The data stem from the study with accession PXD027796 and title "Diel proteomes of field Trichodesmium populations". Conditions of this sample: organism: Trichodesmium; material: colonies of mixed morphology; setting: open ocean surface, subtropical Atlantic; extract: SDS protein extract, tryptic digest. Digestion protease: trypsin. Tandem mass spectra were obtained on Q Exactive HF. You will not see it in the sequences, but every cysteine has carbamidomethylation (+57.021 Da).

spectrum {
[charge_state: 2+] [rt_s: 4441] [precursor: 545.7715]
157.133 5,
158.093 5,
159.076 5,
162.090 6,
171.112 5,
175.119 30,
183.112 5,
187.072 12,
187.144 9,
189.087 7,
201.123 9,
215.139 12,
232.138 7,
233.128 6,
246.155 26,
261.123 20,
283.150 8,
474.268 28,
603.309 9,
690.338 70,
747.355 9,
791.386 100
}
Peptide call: ADITSEVEAR [very high]
Modifications: none | Chemical formula: C44H75N13O19 | Mass error: -1.6 ppm | Backbone bonds with an ion: 7 of 9
Labelled peaks:
158.09	y1-17
159.08	a2
175.12	y1
187.07	b2
187.14	internal IT-28
189.09	internal TS
215.14	internal IT
246.16	y2
474.27	y4
603.31	y5
690.34	y6
791.39	y7